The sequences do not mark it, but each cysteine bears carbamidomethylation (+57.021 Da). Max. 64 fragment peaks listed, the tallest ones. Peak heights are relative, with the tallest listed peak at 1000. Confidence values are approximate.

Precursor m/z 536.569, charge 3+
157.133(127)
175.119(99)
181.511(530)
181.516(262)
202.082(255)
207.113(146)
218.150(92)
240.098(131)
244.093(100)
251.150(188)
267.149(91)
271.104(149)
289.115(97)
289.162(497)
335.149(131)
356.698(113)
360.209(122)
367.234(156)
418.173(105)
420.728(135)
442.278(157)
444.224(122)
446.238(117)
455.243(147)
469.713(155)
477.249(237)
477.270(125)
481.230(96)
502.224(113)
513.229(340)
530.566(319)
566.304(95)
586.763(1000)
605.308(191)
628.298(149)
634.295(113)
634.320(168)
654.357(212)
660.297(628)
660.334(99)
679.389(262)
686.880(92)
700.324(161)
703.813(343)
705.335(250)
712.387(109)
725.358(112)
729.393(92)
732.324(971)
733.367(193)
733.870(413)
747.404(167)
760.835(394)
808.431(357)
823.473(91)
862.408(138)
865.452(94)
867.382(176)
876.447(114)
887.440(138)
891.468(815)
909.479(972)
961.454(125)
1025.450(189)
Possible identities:
#1 SGGSFFSAGMM[Oxidation]KDNR (55%)
#2 SGGSFFSAGM[Oxidation]MKDNR (45%)
The doubt is over which residue is modified.
Protein match: Cyclic nucleotide-binding domain-containing protein (CHLRE_10g450100v5, A0A2K3DB39); Location: 3401-3415; Taxon: Chlamydomonas reinhardtii
Annotation (best match): 175.119 is y1, 289.162 is y2, 867.382 is y7, 469.713 is y8 2+, 1025.450 is y9, 513.229 is y9 2+, 586.763 is y10 2+, 660.297 is y11 2+, 703.813 is y12 2+, 732.324 is y13 2+, 760.835 is y14 2+, 202.082 is b3, 289.115 is b4, 961.454 is y9-CH4SO, 481.230 is y9-CH4SO 2+, 628.298 is y11-CH4SO 2+, 700.324 is y13-CH4SO 2+, 271.104 is b4-H2O, 418.173 is b5-H2O, 530.566 is prec-H2O 3+
Probable second peptide in the scan: AAFKESIEQQMQAK (3+), giving 218.150 is y2, 477.249 is y4, 605.308 is y5, 634.320 is b6, 733.367 is y6, 747.404 is b7, 862.408 is y7, 876.447 is b8

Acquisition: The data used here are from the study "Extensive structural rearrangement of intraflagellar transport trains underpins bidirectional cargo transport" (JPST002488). This sample is of Chlamydomonas reinhardtii origin. Sample details: strain: CC-4422 (dhc1b-3, mt+); genotype: dhc1b-3 temperature-sensitive dynein-2 heavy chain mutant; material: cilia; treatment: 34 °C for 10 hours, in situ DSSO cross-linking; medium: Tris-acetate-phosphate (TAP); extract: DSSO cross-linked peptides, size exclusion chromatography fraction; fraction: SEC B12. Proteolysis was carried out with trypsin. Spectra from Orbitrap Eclipse.